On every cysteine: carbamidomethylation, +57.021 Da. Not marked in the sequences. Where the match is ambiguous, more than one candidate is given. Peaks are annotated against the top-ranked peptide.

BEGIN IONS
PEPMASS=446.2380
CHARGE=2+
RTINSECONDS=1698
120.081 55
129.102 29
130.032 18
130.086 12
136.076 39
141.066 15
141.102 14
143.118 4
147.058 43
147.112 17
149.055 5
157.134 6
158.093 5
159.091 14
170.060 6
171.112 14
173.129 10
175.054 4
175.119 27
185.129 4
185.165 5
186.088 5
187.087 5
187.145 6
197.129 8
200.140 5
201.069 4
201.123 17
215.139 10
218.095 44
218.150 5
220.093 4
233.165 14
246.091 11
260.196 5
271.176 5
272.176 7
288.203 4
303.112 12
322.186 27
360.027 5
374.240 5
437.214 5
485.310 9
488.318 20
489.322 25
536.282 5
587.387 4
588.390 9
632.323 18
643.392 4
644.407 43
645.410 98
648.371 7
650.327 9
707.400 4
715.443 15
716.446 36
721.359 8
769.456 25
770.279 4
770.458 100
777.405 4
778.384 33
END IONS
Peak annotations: 120.081 immonium F | 143.118 a_2 | 158.093 y_1-NH3 | 171.112 b_2 | 175.119 y_1 | 322.186 y_2 | 437.214 y_3 | 536.282 y_4 | 650.327 y_5 | 721.359 y_6 | 778.384 y_7
Hits:
  LGANVDFR (near certain, 99%)
Modified residues: none | Error: +0.5 ppm | Backbone bonds with an ion: 7 of 7 | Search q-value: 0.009 | Order not shown by the fragments: none

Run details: Peptides were generated by digestion with trypsin. Acquired on Q Exactive HF with HCD.